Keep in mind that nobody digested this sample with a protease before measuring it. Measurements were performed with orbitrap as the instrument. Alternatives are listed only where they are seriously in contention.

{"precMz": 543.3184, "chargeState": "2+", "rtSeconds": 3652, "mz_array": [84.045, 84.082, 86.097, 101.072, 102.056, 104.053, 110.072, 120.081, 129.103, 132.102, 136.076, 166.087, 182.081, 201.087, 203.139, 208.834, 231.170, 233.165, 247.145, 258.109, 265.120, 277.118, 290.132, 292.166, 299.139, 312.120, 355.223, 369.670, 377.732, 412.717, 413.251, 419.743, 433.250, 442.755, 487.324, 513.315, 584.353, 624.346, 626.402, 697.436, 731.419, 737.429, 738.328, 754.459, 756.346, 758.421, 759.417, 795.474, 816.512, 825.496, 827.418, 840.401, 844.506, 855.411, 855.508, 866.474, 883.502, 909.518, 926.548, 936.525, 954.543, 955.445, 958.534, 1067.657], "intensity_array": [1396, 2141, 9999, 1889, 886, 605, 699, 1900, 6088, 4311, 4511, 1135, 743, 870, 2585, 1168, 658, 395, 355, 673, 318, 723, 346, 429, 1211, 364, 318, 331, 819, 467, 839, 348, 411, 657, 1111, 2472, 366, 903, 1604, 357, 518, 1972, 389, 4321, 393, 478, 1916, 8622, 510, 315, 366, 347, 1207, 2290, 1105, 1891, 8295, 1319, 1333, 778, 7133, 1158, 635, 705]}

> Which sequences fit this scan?
- KRLDIQEAL, 0.99

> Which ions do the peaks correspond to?
132.102 (y1), 203.139 (y2), 513.315 (b4), 626.402 (b5), 754.459 (b6), 377.732 (b6++), 883.502 (b7), 954.543 (b8), 737.429 (b6-NH3), 866.474 (b7-NH3), 433.250 (b7-H2O++), 936.525 (b8-H2O), 855.508 (a7), 926.548 (a8), 201.087 (internal EA), 258.109 (internal QE), 84.045 (Imm-E-H2O), 84.082 (Imm-K-NH3), 86.097 (Imm-L/I), 101.072 (Imm-Q), 102.056 (Imm-E)

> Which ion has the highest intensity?
The ion observed at m/z 86.097 is Imm-L/I. It represents the immonium ion of leucine or isoleucine.

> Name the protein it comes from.
SWI/SNF-related matrix-associated actin-dependent regulator of chromatin subfamily D member 1 (SMARCD1, Q96GM5), residues 164 to 172.